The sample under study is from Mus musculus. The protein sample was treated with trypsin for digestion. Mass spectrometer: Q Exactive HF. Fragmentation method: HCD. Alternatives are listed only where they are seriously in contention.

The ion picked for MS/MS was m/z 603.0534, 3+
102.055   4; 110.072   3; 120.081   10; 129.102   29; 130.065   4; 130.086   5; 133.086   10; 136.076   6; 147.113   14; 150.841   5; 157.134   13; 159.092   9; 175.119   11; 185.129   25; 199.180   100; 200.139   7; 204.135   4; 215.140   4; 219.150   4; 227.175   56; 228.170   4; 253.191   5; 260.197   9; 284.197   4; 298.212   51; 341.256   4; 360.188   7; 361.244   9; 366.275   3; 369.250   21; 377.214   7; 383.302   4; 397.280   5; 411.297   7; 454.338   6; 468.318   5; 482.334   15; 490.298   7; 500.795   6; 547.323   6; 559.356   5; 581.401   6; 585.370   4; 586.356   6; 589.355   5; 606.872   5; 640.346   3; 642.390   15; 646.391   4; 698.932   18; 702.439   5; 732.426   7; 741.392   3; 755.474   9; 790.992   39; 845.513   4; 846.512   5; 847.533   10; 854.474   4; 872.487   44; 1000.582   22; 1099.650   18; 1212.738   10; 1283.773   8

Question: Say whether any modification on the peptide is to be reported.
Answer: Negative.

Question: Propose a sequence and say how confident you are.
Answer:
1) LLALLALVKPEVWTLK	0.99

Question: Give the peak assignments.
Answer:
imm E	102.055
y1-18	129.102
y1-17	130.086
y1	147.113
internal-LA-28	157.134
imm W	159.092
internal-LA	185.129
a2	199.180
internal-TL	215.140
b2	227.175
internal-VK	228.170
y2	260.197
internal-ALV	284.197
b3	298.212
internal-LVK	341.256
y3	361.244
internal-ALLA	369.250
a4	383.302
internal-LALV	397.280
b4	411.297
y8^2	500.795
y4	547.323
y10^2	606.872
y11^2	642.390
y5	646.391
y12^2	698.932
y13^2	755.474
y14^2	790.992
y15^2	847.533
y7-18	854.474
y7	872.487
y8	1000.582
y9	1099.650
y10	1212.738
y11	1283.773

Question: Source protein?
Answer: Proteasome activator complex subunit 2 (Psme2, P97372), residues 100 to 115.

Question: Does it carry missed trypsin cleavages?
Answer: There are none.